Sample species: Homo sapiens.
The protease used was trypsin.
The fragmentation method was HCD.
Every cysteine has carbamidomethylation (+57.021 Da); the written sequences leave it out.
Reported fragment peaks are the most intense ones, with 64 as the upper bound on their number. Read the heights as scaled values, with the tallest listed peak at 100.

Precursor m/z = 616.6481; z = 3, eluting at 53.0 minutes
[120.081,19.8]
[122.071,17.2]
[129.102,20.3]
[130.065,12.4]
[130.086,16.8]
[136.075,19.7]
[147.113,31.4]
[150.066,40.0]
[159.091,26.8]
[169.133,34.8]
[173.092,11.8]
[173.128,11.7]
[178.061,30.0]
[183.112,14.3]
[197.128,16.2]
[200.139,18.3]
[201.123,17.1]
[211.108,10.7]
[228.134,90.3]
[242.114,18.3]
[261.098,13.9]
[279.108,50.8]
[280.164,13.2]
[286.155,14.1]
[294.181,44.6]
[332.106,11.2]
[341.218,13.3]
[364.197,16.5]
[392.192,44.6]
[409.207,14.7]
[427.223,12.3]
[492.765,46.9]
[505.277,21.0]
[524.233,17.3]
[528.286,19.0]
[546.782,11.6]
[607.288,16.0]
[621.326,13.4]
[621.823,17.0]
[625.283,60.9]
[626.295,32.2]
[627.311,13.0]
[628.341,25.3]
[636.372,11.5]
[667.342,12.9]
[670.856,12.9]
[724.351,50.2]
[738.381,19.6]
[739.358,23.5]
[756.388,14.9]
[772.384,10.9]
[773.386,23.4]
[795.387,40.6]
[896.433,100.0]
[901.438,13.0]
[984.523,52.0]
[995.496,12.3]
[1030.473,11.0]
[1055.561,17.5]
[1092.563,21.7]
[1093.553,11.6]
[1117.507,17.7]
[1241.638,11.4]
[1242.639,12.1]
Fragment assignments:
- 120.081: imm F
- 129.102: y_1-H2O
- 130.086: y_1-NH3
- 147.113: y_1
- 169.133: int PV-CO
- 173.092: int TA
- 173.128: int IS-CO
- 183.112: int IS-H2O
- 197.128: int PV
- 200.139: a_2
- 201.123: int IS
- 211.108: b_2-NH3
- 228.134: b_2
- 242.114: int SPG
- 294.181: y_2
- 332.106: int TDD
- 341.218: b_3
- 409.207: y_3
- 524.233: y_4
- 546.782: y_10++
- 625.283: y_5
- 724.351: y_6
- 738.381: b_8-H2O
- 739.358: b_8-NH3
- 756.388: b_8
- 795.387: y_7
- 896.433: y_8
- 995.496: y_9
- 1092.563: y_10
Best hit: INISSPGSPVTAVTDDFK
Posterior probability: 0.99
Error: -4.8 ppm
Share of listed intensity explained: 52%
Cleavages seen: 12 of 17
Protein match: Solute carrier family 15 member 1 (SLC15A1, P46059)
Species: Homo sapiens
Residues whose order the peaks leave open: I1-N2, S4-S8